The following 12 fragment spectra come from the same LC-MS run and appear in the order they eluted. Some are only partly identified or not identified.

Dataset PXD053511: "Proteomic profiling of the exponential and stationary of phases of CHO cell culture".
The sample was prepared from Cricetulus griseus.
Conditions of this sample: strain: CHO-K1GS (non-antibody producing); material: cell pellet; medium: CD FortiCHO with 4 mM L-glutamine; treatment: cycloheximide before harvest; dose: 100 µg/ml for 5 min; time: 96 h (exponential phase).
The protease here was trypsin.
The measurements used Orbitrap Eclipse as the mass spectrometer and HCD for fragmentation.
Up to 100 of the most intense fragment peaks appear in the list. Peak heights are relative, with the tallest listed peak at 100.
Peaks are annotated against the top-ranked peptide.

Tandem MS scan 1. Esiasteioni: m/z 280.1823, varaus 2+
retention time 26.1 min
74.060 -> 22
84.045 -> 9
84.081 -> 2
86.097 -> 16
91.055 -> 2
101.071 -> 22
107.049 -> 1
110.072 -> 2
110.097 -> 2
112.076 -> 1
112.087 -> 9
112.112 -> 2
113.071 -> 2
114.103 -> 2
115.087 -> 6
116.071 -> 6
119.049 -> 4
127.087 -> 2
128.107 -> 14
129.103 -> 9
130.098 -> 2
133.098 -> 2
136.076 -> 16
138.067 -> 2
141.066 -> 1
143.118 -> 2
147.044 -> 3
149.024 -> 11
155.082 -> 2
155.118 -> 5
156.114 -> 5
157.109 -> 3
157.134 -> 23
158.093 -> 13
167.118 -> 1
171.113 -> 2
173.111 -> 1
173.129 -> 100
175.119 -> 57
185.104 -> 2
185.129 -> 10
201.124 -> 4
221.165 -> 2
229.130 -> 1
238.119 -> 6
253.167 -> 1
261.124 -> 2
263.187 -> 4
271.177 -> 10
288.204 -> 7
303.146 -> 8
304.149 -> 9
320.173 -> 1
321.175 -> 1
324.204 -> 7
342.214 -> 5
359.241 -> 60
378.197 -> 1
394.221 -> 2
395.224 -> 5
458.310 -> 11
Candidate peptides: not identified

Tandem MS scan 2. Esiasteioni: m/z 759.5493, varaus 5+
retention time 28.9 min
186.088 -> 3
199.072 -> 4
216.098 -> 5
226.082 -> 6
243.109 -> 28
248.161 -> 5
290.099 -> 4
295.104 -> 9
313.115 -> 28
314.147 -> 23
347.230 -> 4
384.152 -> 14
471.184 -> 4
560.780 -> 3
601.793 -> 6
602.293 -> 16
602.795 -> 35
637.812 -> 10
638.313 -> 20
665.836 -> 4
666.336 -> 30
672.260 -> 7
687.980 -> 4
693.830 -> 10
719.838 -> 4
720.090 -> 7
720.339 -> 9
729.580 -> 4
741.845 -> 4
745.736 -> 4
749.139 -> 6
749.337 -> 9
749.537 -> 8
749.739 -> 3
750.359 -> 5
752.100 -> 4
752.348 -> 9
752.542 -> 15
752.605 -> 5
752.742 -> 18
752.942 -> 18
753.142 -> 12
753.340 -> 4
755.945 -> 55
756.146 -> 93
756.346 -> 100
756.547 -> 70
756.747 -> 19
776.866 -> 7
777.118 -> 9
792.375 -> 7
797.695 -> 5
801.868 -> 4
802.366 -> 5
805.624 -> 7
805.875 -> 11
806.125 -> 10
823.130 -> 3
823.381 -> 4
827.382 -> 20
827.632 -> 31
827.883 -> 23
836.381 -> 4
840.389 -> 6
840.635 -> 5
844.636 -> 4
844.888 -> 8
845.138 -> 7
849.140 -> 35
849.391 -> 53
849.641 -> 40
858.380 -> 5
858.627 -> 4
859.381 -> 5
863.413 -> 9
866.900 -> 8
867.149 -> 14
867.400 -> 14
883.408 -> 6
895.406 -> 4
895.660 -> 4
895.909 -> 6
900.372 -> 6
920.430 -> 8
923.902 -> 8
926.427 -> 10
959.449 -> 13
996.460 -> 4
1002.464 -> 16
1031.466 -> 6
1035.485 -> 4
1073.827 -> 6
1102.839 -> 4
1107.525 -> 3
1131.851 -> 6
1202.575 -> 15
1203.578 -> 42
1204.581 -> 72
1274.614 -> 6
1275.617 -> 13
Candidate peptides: no reliable match

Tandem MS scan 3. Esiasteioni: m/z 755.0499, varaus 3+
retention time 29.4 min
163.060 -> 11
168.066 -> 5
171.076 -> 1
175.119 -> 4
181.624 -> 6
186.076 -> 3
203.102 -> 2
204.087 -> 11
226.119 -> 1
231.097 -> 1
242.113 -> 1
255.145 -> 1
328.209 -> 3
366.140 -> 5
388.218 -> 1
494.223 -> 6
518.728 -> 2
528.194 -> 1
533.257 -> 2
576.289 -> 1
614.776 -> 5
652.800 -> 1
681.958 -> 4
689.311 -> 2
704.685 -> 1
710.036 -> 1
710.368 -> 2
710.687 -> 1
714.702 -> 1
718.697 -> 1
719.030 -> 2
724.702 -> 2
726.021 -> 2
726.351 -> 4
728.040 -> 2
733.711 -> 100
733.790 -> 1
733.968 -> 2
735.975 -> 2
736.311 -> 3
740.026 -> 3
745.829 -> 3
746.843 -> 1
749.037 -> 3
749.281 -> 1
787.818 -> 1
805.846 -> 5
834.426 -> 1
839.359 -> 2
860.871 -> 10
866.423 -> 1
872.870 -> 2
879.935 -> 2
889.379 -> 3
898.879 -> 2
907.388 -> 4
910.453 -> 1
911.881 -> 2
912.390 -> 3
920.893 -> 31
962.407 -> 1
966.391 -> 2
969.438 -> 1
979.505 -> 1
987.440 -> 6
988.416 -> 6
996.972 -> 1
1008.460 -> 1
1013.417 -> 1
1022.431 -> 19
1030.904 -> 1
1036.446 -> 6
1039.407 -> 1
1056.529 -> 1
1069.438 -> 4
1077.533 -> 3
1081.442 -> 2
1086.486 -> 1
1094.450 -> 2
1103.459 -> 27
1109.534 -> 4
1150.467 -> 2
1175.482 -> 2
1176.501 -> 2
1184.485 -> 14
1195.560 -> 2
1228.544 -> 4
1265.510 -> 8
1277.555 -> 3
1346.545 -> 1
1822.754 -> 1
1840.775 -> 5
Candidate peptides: none found

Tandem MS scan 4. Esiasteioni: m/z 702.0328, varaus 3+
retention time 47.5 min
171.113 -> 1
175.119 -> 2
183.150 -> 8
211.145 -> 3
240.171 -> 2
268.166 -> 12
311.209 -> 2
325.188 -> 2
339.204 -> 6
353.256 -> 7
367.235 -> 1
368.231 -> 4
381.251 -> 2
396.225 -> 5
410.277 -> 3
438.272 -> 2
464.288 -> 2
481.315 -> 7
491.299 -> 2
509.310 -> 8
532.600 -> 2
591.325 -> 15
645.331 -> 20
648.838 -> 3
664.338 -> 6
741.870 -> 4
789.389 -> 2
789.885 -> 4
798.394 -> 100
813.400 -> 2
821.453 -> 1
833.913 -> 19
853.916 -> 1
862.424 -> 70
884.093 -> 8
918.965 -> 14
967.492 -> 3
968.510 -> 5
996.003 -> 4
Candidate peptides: none found

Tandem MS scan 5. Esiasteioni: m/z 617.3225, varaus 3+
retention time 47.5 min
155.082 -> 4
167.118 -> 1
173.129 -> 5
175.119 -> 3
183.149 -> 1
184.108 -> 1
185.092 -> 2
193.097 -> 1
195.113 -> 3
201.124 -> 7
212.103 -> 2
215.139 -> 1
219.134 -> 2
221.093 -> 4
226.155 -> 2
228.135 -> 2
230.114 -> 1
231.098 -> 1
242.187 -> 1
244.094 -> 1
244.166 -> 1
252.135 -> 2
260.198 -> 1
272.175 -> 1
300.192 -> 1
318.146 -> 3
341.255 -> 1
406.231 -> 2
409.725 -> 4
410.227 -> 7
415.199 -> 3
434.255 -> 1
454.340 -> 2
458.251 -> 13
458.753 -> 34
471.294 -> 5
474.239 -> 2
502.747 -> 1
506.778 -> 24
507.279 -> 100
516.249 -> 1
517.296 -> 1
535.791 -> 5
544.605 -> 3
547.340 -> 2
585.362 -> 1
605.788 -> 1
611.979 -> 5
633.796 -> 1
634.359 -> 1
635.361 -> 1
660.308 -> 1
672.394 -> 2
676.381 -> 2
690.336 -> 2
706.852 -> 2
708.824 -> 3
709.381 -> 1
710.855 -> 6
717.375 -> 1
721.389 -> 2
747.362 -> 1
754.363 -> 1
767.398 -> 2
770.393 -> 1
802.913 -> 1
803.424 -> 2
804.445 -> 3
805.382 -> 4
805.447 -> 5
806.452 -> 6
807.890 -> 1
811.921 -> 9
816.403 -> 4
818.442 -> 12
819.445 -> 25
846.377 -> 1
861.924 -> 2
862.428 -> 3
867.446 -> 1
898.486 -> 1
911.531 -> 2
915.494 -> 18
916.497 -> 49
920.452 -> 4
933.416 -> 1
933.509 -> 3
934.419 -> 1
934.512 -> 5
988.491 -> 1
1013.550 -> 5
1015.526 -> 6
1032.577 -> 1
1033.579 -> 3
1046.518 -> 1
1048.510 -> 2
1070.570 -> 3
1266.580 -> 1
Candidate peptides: none found
Several fragments fit a peptide of similar m/z: KLTELSMQDEELMKR, 3+, precursor 617.65. Ions: 175.119 [y1] | 242.187 [b2] | 434.255 [y3] | 547.340 [y4] | 585.362 [b5] | 672.394 [b6] | 676.381 [y5] | 920.452 [y7] | 1046.518 [b9] | 1048.510 [y8] | 1266.580 [y10]

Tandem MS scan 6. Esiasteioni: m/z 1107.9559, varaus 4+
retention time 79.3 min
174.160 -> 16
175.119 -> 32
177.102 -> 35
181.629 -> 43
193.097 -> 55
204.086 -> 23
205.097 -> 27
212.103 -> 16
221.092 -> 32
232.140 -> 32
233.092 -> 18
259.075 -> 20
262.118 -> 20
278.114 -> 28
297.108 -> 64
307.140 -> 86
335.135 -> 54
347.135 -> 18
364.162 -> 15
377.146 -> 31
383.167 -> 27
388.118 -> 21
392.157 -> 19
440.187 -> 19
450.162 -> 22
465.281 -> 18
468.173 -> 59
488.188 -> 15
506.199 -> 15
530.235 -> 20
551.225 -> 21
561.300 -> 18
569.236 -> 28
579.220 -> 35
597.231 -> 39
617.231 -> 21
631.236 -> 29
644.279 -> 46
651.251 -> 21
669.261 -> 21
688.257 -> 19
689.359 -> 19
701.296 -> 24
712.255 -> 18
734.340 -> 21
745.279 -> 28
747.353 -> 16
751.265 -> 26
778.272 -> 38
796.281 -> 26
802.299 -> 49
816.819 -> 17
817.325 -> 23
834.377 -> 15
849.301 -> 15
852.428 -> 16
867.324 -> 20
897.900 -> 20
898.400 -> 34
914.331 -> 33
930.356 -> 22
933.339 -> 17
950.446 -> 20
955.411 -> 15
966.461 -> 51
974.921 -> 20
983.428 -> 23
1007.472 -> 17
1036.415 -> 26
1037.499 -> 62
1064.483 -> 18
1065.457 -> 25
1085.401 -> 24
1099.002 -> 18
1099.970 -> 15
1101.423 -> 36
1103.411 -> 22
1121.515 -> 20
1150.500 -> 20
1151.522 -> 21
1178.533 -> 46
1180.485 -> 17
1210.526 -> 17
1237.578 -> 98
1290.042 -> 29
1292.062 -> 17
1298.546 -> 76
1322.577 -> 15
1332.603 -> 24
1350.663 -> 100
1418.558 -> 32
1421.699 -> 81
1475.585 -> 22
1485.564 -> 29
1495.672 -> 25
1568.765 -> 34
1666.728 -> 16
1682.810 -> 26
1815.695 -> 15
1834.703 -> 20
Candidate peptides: unidentified

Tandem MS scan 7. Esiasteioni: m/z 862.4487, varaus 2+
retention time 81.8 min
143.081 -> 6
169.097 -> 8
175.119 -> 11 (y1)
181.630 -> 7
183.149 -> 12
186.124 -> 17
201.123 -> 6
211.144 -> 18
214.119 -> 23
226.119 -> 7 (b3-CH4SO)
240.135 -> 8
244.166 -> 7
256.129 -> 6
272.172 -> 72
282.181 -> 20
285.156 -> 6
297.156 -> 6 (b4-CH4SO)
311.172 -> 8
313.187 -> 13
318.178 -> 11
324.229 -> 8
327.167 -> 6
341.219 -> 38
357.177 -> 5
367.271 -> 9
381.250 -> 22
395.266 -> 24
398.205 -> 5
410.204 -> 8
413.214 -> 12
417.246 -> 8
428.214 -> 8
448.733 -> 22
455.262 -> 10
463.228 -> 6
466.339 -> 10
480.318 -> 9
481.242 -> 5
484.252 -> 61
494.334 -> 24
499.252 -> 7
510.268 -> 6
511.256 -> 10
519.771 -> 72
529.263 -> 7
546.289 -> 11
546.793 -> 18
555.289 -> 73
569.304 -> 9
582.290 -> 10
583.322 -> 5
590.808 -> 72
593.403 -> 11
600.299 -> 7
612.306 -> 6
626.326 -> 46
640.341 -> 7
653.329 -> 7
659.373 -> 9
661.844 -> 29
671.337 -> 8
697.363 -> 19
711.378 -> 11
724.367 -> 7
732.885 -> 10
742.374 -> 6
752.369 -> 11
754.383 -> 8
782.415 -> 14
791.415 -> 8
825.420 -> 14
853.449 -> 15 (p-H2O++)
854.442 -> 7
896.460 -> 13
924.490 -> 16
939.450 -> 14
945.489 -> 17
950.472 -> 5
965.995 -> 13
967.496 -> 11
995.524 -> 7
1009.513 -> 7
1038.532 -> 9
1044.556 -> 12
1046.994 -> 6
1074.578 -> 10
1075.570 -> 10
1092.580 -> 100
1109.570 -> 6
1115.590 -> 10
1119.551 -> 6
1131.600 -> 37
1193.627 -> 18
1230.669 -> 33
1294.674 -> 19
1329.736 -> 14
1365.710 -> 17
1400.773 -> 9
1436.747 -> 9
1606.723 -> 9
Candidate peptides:
* M[+15.9949]AAAFRRGC[+57.0215]GVSGVLR (0.30)
Further peaks fit a co-eluting peptide: LPLAVVGSNTIIEVNGK, 2+, precursor 862.50. Ions: 211.144 [b2] | 318.178 [y3] | 324.229 [b3] | 395.266 [b4] | 417.246 [y4] | 494.334 [b5] | 546.289 [y5] | 593.403 [b6] | 659.373 [y6] | 1074.578 [y10] | 1131.600 [y11] | 1230.669 [y12] | 1329.736 [y13] | 1400.773 [y14]

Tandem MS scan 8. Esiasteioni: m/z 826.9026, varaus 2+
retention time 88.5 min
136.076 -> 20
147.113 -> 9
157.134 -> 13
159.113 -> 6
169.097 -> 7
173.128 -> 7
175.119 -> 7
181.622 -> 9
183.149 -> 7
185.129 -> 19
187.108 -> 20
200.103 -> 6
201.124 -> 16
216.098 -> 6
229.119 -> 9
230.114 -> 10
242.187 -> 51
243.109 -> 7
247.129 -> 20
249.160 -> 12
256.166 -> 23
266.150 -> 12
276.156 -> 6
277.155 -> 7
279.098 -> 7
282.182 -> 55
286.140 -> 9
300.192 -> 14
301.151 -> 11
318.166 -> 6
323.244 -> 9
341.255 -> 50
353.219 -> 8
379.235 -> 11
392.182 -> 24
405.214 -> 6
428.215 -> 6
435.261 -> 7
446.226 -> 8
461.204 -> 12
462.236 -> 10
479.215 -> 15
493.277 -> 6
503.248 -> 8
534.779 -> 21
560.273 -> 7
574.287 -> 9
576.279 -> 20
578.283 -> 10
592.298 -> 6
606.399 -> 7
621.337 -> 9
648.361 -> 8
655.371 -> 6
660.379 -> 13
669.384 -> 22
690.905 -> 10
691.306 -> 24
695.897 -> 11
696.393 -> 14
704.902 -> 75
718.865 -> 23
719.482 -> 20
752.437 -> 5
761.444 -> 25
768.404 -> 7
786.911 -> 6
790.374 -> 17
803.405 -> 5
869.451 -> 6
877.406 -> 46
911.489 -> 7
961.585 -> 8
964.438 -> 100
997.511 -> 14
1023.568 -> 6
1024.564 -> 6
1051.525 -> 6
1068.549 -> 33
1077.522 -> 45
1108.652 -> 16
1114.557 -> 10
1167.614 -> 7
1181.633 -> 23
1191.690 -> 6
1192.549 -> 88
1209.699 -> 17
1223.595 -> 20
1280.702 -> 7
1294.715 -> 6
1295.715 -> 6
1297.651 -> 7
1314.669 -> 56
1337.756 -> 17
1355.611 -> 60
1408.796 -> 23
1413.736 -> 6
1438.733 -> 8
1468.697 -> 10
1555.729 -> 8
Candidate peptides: no confident match

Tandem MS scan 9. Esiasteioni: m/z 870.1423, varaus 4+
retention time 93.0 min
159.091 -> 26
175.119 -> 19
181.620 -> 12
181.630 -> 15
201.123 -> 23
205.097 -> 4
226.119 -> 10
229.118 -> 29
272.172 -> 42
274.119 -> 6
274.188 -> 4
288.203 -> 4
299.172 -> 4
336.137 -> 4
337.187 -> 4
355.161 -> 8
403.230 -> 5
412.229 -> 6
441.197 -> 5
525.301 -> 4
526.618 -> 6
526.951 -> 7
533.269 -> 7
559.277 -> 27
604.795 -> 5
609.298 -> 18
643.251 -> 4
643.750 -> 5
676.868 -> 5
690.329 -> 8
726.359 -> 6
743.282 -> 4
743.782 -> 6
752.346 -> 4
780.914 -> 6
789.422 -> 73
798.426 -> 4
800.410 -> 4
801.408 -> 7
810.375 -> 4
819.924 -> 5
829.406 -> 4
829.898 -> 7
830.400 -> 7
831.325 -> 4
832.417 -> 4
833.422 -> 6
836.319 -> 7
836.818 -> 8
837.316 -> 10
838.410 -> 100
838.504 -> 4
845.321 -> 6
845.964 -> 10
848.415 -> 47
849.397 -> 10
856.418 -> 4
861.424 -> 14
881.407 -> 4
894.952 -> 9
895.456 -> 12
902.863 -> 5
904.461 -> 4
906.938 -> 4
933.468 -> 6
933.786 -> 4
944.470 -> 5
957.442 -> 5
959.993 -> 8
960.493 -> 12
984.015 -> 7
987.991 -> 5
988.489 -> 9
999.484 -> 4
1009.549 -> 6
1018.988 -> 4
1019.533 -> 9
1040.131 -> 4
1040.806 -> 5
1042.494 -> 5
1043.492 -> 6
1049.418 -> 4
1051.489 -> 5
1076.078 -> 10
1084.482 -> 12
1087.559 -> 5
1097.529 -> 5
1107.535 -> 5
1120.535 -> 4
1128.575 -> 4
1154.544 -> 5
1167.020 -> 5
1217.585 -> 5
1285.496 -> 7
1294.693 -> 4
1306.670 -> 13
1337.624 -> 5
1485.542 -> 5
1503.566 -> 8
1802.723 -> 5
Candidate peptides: unknown

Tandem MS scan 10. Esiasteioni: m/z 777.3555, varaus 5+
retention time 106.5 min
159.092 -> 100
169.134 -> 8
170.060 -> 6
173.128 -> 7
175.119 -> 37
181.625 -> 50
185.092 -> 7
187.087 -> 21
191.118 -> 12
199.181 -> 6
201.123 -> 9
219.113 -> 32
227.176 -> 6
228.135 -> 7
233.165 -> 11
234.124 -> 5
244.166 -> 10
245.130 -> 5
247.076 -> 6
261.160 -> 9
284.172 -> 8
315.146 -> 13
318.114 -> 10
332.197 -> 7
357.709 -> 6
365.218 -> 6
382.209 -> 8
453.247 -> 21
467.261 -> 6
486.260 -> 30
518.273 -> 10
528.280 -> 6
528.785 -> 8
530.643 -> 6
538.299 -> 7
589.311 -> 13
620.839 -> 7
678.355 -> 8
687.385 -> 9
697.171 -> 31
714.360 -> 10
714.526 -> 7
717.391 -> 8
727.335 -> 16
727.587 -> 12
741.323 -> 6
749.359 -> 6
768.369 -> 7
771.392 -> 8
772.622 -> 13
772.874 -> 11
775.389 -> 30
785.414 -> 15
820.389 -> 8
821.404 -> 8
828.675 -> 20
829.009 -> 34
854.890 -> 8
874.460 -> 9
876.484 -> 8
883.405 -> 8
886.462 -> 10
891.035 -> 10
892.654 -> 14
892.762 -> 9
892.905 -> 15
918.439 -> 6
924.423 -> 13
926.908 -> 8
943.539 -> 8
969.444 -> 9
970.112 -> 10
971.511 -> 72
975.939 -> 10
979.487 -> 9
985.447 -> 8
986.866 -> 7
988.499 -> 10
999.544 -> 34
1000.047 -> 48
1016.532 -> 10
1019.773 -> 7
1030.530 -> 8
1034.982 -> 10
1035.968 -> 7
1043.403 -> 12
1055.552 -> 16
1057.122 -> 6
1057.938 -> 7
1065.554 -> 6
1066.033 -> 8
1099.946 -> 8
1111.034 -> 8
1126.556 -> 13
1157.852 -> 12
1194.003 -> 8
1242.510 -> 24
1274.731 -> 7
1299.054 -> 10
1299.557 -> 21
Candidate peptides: unknown

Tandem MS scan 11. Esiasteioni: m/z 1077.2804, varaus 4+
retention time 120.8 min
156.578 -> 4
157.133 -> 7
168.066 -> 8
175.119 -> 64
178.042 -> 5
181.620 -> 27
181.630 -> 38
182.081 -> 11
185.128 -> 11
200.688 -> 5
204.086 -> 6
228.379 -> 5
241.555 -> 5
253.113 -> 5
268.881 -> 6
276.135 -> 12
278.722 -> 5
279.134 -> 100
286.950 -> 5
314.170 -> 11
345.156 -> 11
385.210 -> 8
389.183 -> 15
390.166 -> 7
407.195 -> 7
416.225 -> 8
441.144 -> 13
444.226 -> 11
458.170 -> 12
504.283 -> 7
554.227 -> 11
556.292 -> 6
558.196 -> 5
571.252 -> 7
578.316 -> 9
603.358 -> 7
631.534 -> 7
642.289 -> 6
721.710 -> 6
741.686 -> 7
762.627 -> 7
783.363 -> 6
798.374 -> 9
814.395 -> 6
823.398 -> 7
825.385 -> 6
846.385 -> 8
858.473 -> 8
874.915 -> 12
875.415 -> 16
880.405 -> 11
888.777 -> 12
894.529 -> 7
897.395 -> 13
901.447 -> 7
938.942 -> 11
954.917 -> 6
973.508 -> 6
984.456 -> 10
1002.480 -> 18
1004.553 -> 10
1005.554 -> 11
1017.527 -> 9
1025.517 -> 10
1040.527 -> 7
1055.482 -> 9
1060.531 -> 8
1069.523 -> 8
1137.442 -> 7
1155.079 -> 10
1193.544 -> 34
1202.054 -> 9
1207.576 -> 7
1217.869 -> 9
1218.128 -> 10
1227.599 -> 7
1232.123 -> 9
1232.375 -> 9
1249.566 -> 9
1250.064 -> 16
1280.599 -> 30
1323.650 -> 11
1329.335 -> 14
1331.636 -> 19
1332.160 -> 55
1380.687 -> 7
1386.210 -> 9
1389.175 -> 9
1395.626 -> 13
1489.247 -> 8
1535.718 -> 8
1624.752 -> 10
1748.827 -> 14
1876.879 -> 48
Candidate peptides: not identified

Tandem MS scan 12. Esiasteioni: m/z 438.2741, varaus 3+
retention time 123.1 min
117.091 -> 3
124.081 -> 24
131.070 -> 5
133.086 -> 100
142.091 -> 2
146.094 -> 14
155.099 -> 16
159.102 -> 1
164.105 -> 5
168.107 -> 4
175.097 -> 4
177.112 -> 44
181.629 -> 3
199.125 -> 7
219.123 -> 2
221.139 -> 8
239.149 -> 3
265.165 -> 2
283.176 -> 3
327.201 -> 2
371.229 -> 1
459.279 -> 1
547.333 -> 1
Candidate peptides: unidentified